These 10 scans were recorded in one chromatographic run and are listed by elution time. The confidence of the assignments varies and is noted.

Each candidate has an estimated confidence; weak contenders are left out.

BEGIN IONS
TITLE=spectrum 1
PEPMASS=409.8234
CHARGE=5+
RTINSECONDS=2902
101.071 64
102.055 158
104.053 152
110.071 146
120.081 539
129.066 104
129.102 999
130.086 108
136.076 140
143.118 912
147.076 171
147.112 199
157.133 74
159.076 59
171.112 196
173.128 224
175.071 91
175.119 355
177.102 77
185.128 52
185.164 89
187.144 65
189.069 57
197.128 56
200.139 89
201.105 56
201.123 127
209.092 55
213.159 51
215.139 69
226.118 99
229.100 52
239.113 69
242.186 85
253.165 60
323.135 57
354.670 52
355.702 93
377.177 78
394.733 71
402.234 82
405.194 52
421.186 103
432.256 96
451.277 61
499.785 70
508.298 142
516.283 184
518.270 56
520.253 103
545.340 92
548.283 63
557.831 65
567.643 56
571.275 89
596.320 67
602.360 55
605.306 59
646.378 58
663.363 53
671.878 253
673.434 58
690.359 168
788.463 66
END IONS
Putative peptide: GLSSDNKPMVNLDKLKER as its M+1 isotope, 90%
Chemical formula: C86H150N26O29S
Protein: SAP domain-containing ribonucleoprotein (SARNP, P82979)
Organism: Homo sapiens
Assignments: 143.118 (a2); 175.119 (y1); 671.878 (y11 2+); 171.112 (b2); 102.055 (imm. E); 104.053 (imm. M); 508.298 (y8 2+); 432.256 (y3); 545.340 (y4); 394.733 (y6 2+); 499.785 (y8-NH3 2+); 596.320 (y15 3+); 788.463 (y6); 557.831 (y9 2+); 451.277 (y7 2+); 673.434 (y5); 663.363 (y11-NH3 2+)

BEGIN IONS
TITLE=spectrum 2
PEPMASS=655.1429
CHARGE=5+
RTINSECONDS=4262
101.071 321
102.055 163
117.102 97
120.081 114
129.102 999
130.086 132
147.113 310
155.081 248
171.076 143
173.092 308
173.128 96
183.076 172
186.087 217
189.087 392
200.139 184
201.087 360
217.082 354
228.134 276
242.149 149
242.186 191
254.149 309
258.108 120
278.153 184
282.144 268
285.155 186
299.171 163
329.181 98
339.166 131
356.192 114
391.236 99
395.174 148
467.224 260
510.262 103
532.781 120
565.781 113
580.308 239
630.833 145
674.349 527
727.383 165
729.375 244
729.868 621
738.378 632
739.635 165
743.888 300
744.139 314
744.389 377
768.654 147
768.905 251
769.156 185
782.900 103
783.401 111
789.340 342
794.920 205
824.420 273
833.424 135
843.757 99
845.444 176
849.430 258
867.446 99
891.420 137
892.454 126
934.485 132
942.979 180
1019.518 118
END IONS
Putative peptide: EAVGQLKPTGKEDTQTLQSLQKENQELMK, 90%
Chemical formula: C138H235N39O50S
Protein: Nestin (NES, P48681)
Organism: Homo sapiens
Assignments: 129.102 (y1-H2O); 738.378 (y12 2+); 729.868 (y12-NH3 2+); 674.349 (y11 2+); 189.087 (internal DT-CO); 201.087 (b2); 217.082 (internal DT); 101.071 (imm. Q); 147.113 (y1); 173.092 (a2); 228.134 (internal AVG); 282.144 (b3-H2O); 467.224 (b5-H2O); 849.430 (y22 3+); 729.375 (y12-H2O 2+); 580.308 (b6-H2O); 186.087 (internal GQ); 794.920 (y13 2+); 242.186 (internal LK); 285.155 (internal VGQ); 278.153 (y2); 845.444 (y14 2+); 183.076 (b2-H2O); 102.055 (a1); 299.171 (internal GQL); 242.149 (internal QL); 630.833 (y10 2+); 891.420 (y7); 833.424 (b16-H2O 2+); 130.086 (y1-NH3); 339.166 (b4-H2O); 258.108 (internal QE); 1019.518 (y8); 356.192 (internal AVGQ); 565.781 (y9-NH3 2+); 783.401 (y20 3+); 782.900 (b15-H2O 2+); 510.262 (y8 2+); 391.236 (y3); 329.181 (internal LQS)

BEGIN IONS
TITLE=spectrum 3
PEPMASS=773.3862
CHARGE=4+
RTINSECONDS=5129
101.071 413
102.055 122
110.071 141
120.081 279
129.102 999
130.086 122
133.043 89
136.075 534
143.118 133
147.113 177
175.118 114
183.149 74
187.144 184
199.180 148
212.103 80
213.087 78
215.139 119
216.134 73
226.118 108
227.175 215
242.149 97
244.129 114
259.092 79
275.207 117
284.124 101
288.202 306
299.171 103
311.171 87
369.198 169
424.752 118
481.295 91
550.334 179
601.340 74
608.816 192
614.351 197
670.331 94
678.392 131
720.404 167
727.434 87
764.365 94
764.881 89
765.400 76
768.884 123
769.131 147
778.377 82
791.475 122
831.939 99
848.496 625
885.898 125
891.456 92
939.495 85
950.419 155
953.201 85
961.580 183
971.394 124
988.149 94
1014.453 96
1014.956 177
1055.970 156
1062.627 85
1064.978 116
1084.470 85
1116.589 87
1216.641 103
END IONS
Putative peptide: KDFEYC[Carbamidomethyl]QLQSKVEDEQTLGLQFQKK as its M+1 isotope, 90%
Chemical formula: C136H213N35O45S
Protein: Myosin-3 (MYH3, P11055)
Organism: Homo sapiens
Assignments: 129.102 (y1-H2O); 848.496 (y7); 136.075 (imm. Y); 101.071 (imm. Q); 120.081 (imm. F); 187.144 (internal TL-CO); 961.580 (y8); 550.334 (y4); 1014.956 (b16 2+ 13C); 147.113 (y1); 1055.970 (b17-H2O 2+); 950.419 (b15 2+); 769.131 (p-NH3 4+ 13C); 678.392 (y5); 885.898 (b14 2+); 971.394 (b7); 768.884 (p-NH3 4+); 130.086 (y1-NH3); 791.475 (y6); 102.055 (imm. E); 215.139 (internal TL); 424.752 (y7 2+); 275.207 (y2); 1064.978 (b17 2+); 244.129 (b2); 226.118 (b2-H2O); 299.171 (internal GLQ); 831.939 (y14 2+); 242.149 (internal QL); 1014.453 (b16 2+); 481.295 (y8 2+); 133.043 (imm. C(cam)); 1084.470 (b8); 939.495 (y16 2+); 1062.627 (y9); 216.134 (a2)

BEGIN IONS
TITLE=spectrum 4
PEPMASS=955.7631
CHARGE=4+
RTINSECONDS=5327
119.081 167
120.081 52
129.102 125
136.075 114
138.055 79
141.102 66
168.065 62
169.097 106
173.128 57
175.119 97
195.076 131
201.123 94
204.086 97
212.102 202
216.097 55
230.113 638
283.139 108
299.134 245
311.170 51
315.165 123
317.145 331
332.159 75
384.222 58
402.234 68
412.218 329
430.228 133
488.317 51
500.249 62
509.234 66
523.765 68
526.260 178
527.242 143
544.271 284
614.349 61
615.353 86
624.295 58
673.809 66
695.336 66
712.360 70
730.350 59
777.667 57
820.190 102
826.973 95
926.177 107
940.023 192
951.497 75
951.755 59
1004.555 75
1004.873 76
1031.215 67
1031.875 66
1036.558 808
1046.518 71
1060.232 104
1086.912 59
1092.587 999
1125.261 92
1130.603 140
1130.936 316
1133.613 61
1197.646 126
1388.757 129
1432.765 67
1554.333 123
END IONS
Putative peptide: TQSLNPAPFSPLTAQQMKPEKPSTLQRPQETVIR as its M+1 isotope, 90%
Chemical formula: C167H276N48O52S
Protein: Afadin (AFDN, P55196)
Organism: Homo sapiens
Assignments: 1092.587 (y29 3+); 1036.558 (y27 3+); 230.113 (b2); 317.145 (b3); 412.218 (b4-H2O); 1130.936 (y30 3+ 13C); 544.271 (b5); 299.134 (b3-H2O); 212.102 (b2-H2O); 940.023 (y16 2+); 526.260 (b5-H2O); 527.242 (b5-NH3); 1130.603 (y30 3+); 430.228 (b4); 1388.757 (y24 2+); 1197.646 (y20 2+); 1554.333 (y27 2+); 315.165 (internal SLN); 283.139 (internal NPA); 926.177 (y24 3+); 169.097 (internal PA); 1060.232 (y28 3+); 175.119 (y1); 826.973 (y14 2+); 201.123 (internal SL); 332.159 (internal PFS); 712.360 (b7); 402.234 (a4); 141.102 (internal PA-CO); 695.336 (b7-NH3); 500.249 (internal PAPFS); 1133.613 (y19 2+); 624.295 (b6-NH3); 173.128 (internal SL-CO); 216.097 (internal QS); 120.081 (imm. F); 488.317 (y4)

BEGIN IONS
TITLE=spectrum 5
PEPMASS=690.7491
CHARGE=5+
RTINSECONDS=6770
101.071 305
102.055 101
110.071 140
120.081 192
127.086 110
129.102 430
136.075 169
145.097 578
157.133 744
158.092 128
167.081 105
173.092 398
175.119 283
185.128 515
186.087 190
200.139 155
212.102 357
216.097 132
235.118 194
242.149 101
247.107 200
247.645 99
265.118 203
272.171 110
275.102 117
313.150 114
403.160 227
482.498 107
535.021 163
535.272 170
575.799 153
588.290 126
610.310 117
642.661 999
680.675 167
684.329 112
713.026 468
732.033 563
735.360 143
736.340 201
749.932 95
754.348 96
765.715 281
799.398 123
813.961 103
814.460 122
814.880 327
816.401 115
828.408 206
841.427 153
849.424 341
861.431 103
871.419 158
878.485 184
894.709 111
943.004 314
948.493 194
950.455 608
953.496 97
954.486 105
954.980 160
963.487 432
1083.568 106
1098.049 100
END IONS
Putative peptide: EYQPHVIVSTTGPNPFTTLTDRELEEYRR as its M+1 isotope, 85%
Chemical formula: C152H234N42O50
Protein: Alpha-adducin (ADD1, P35611)
Organism: Homo sapiens
Assignments: 642.661 (y15 3+); 732.033 (y18 3+); 713.026 (y17 3+); 963.487 (y15 2+); 212.102 (internal PN); 849.424 (b7-H2O); 101.071 (imm. Q); 175.119 (y1); 765.715 (y19 3+); 403.160 (b3-H2O); 828.408 (y21 3+); 265.118 (a2); 736.340 (b6-H2O); 948.493 (b8-H2O); 235.118 (internal PH); 120.081 (imm. F); 136.075 (imm. Y); 680.675 (y16 3+); 954.980 (y15-NH3 2+); 575.799 (y8 2+); 841.427 (y13 2+); 110.071 (imm. H); 158.092 (y1-NH3); 799.398 (y20 3+); 275.102 (b2-H2O); 610.310 (y14 3+); 954.486 (y15-H2O 2+); 861.431 (y22 3+); 102.055 (a1); 247.645 (y3 2+); 754.348 (b6)

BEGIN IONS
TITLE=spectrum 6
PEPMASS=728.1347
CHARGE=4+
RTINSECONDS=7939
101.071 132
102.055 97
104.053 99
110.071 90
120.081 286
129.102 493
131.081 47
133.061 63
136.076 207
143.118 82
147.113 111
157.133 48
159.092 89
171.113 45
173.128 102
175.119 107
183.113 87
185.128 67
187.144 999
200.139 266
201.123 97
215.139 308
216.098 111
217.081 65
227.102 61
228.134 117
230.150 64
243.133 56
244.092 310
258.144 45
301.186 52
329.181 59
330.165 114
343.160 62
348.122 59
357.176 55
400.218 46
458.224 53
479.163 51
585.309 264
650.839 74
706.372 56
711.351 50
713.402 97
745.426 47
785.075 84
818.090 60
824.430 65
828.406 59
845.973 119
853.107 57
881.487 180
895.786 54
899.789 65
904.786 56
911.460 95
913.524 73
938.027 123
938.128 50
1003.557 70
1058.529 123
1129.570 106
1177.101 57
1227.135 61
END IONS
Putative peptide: TLDQVTDMMIANSHNLIVTVKPANQR, 90%
Chemical formula: C123H209N37O40S2
Protein: Partitioning defective 6 homolog gamma (PARD6G, Q9BYG4)
Organism: Homo sapiens
Assignments: 187.144 (a2); 215.139 (b2); 585.309 (y5); 881.487 (y16 2+); 101.071 (imm. Q); 938.027 (y17 2+); 845.973 (y15 2+); 330.165 (b3); 175.119 (y1); 104.053 (imm. M); 713.402 (y6); 110.071 (imm. H); 785.075 (y21 3+); 913.524 (y8); 1003.557 (y18 2+); 343.160 (internal DQV); 818.090 (y22 3+); 329.181 (internal QVT); 348.122 (internal TDM); 1177.101 (y21 2+); 357.176 (internal LDQ); 458.224 (b4); 479.163 (internal TDMM); 745.426 (y13 2+)

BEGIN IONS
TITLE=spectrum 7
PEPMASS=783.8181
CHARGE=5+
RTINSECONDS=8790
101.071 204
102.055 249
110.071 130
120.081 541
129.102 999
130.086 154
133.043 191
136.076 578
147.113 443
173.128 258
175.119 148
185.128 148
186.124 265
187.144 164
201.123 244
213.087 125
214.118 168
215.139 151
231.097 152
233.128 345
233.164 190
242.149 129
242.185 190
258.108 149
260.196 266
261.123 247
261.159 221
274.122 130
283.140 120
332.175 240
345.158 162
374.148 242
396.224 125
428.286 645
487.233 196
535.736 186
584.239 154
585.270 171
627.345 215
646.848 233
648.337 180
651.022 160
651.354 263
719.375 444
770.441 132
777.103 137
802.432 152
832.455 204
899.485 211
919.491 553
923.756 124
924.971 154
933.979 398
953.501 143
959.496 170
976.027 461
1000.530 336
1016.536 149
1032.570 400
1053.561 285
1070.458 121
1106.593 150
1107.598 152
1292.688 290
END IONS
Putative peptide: KVSGIKEEIKEPENINAALQETEAPYISIAC[Carbamidomethyl]DLIK as its M+1 isotope, 90%
Chemical formula: C172H285N43O58S
Protein: Reticulon-4 (RTN4, Q9NQC3)
Organism: Homo sapiens
Assignments: 129.102 (y1-H2O); 136.076 (imm. Y); 919.491 (y8); 976.027 (b18 2+); 719.375 (y6); 147.113 (y1); 1032.570 (y9); 1292.688 (y11); 260.196 (y2); 651.354 (b18 3+ 13C); 102.055 (imm. E); 646.848 (y11 2+); 627.345 (b17 3+); 101.071 (imm. Q); 832.455 (y7); 133.043 (imm. C(cam)); 242.185 (y2-H2O); 648.337 (y5); 187.144 (y3 2+); 345.158 (internal IAC[Carbamidomethyl]); 651.022 (b18 3+); 130.086 (y1-NH3)

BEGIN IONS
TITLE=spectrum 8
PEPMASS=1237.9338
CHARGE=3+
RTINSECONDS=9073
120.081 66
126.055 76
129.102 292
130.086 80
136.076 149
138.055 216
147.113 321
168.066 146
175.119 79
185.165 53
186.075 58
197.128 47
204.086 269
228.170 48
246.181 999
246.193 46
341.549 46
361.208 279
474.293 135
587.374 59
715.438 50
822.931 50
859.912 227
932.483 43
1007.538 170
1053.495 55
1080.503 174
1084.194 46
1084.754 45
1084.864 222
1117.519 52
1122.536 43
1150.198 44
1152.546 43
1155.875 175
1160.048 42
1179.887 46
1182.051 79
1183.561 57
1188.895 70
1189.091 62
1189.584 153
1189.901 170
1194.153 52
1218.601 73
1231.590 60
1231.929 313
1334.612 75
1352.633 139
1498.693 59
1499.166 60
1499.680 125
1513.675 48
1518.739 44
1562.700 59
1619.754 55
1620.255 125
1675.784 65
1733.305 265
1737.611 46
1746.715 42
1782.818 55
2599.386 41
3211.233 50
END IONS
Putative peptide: MLTDKEREMAEIRDQMQQQLNDYEQLLDVK as its M+1 isotope, 90%
Chemical formula: C155H256N44O55S3
Protein: Lamin-B1 (LMNB1, P20700)
Organism: Homo sapiens
Assignments: 246.181 (y2); 147.113 (y1); 1231.929 (p-NH3 3+); 129.102 (y1-H2O); 361.208 (y3); 1733.305 (b28 2+); 859.912 (b14 2+); 1007.538 (y8); 1189.584 (y19 2+ 13C); 136.076 (imm. Y); 1352.633 (b22 2+); 474.293 (y4); 130.086 (y1-NH3); 1334.612 (b11); 1218.601 (y10-H2O); 1675.784 (b27 2+); 1189.091 (y19 2+); 1231.590 (p-H2O 3+); 1498.693 (b24 2+); 1562.700 (b25 2+); 587.374 (y5); 1053.495 (b17 2+); 1782.818 (b29 2+); 1117.519 (b18 2+); 715.438 (y6); 228.170 (y2-H2O); 1122.536 (y27 3+)

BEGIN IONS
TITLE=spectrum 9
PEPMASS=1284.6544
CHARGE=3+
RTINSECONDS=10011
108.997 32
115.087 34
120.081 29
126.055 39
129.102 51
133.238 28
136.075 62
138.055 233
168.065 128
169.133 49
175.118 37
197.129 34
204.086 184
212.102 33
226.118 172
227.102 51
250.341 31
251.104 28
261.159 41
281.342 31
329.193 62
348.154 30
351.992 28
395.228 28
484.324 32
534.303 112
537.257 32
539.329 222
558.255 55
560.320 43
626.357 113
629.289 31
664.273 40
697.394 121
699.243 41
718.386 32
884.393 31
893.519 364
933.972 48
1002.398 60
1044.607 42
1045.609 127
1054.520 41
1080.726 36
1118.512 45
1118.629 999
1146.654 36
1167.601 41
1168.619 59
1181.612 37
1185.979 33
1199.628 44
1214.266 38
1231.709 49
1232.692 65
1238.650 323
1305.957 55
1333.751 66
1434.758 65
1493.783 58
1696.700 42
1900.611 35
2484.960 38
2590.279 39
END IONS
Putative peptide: IFQLSEAHGALAPVYGTEVLDFC[Carbamidomethyl]TLPQPVASPIGPR as its M+1 isotope, 50% / IFQLSEAHGALAPVYGTEVLDFC[Carbamidomethyl]TLPQ[Deamidated]PVASPIGPR, 40%
The 1 Da shift has two readings: isotope or deamidation.
Protein: Helicase SRCAP (SRCAP, Q6ZRS2)
Organism: Homo sapiens
Assignments (first sequence): 1118.629 (y11); 893.519 (y9); 1238.650 (b12); 539.329 (y5); 226.118 (internal PQ); 697.394 (y7); 626.357 (y6); 1434.758 (b14); 136.075 (imm. Y); 329.193 (y3); 169.133 (internal PV-CO); 1231.709 (y12); 933.972 (b18-H2O 2+); 1167.601 (b11); 261.159 (b2); 1054.520 (b10); 175.118 (y1); 197.129 (internal PV); 120.081 (imm. F)

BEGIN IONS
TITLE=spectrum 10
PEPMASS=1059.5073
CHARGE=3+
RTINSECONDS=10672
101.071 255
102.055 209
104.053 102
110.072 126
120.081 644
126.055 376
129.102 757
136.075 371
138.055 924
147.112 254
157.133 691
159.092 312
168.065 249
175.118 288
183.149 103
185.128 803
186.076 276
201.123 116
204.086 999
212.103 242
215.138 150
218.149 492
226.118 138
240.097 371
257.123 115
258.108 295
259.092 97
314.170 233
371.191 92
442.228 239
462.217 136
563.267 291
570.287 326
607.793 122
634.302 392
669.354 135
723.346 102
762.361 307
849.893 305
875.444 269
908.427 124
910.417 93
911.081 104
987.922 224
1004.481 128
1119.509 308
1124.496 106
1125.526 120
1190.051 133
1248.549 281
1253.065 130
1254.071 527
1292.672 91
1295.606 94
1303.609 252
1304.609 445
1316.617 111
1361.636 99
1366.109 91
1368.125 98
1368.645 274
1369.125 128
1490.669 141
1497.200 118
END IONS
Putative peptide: ALEQQVEEMRTQLEELEDELQATEDAK as its M+1 isotope, 90%
Chemical formula: C131H215N35O54S
Protein: Myosin-10 (MYH10, P35580)
Organism: Homo sapiens
Assignments: 185.128 (b2); 129.102 (y1-H2O); 157.133 (a2); 1254.071 (y21 2+); 218.149 (y2); 634.302 (y6); 570.287 (b5); 1119.509 (y10); 762.361 (y7); 563.267 (y5); 1248.549 (y11); 875.444 (y8); 101.071 (imm. Q); 147.112 (y1); 1303.609 (y22 2+); 442.228 (b4); 314.170 (b3); 102.055 (imm. E); 1490.669 (y13); 462.217 (y4); 669.354 (b6); 1004.481 (y9); 607.793 (b10 2+); 201.123 (y2-NH3); 104.053 (imm. M); 1361.636 (y12); 910.417 (b8-NH3); 371.191 (internal LEQ)

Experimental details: The sample is from Homo sapiens. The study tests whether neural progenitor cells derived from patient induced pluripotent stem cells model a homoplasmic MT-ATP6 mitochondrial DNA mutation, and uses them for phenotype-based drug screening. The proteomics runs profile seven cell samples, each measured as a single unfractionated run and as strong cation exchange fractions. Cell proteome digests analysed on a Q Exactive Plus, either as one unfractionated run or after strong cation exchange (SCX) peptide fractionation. Peptides were produced with trypsin as the protease. Fragmentation by HCD.